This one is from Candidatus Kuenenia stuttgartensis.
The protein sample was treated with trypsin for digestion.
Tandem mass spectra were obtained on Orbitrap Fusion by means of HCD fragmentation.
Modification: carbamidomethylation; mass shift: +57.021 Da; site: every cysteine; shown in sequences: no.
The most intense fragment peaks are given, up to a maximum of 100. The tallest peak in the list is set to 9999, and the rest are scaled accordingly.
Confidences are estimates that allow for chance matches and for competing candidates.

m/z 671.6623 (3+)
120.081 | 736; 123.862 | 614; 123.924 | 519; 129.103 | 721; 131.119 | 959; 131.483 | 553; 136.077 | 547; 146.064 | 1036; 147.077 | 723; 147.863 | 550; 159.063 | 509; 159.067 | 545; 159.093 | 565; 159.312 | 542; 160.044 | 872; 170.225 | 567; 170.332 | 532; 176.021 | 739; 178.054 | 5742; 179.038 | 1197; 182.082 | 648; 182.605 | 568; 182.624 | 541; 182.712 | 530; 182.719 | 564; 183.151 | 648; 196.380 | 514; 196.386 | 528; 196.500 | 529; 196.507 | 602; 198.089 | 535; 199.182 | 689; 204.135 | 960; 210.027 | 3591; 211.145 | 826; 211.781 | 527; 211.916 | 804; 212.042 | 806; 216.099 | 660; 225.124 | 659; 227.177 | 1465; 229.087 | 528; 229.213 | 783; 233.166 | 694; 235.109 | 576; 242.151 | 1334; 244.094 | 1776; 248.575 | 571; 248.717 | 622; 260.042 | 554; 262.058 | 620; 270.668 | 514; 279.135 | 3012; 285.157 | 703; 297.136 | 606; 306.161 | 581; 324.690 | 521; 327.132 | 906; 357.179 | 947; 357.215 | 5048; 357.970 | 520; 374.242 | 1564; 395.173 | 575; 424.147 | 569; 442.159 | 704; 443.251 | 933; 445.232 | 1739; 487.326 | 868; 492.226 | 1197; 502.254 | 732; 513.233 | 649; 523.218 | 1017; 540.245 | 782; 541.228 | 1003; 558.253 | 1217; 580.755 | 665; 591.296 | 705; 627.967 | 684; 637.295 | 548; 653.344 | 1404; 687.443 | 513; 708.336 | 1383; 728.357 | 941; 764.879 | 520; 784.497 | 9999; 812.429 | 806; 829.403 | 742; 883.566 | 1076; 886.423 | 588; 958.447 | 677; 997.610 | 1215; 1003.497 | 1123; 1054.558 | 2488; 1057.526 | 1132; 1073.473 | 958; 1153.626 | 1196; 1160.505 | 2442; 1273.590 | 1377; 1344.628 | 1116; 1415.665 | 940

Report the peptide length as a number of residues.
Number of residues: 19.

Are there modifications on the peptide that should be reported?
The answer is no.

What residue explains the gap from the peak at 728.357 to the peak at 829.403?
The match is threonine (T): gap 101.046, residue mass 101.048.

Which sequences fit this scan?
IQDGAIAALSDETHVGEMR (prob. 99%)

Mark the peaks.
225.124 [b2-NH3] | 242.151 [b2] | 306.161 [y2] | 357.179 [b3] | 492.226 [y4] | 580.755 [y10(2+)] | 591.296 [y5] | 637.295 [y11(2+)] | 708.336 [y13(2+)] | 728.357 [y6] | 764.879 [y14(2+)] | 829.403 [y7] | 886.423 [y17(2+)] | 958.447 [y8] | 1073.473 [y9] | 1160.505 [y10] | 1273.590 [y11] | 1344.628 [y12] | 1415.665 [y13]